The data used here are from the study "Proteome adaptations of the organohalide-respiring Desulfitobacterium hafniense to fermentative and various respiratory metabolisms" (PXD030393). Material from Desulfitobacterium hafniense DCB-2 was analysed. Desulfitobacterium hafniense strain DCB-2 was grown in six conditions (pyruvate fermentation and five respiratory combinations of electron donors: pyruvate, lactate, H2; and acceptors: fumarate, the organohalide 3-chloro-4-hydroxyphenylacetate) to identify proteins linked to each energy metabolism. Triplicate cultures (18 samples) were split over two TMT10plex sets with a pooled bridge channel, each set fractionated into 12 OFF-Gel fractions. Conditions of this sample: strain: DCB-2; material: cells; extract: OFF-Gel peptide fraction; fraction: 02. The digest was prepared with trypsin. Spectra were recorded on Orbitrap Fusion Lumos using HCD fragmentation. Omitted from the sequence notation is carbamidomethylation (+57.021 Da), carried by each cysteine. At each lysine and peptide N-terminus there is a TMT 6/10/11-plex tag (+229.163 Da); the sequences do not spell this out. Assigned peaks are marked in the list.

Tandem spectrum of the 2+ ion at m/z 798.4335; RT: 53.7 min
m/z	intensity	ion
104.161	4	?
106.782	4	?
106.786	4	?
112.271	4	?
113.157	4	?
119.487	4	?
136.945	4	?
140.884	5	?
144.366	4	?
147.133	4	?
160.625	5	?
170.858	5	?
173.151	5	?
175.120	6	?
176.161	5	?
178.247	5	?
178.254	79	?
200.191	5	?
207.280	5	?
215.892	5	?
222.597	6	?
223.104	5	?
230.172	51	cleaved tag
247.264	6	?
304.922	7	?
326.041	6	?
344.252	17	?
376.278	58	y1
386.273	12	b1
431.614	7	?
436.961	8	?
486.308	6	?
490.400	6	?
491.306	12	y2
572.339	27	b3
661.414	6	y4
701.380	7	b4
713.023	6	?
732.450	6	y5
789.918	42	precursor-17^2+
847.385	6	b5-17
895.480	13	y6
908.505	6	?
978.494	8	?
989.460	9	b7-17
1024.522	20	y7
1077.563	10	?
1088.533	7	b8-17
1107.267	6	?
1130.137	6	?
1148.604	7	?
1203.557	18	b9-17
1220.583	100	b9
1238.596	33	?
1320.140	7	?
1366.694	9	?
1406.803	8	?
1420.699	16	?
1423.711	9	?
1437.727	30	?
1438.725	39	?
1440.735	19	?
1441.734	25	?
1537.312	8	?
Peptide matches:
- RADEM(+31.99)AAVDK, probability 0.90
From protein: 4-hydroxy-3-methylbut-2-enyl diphosphate reductase (ispH, B8G2Q3); Protein positions: 368-377; Order not fixed by the main ion series: A2-D3, A7-V8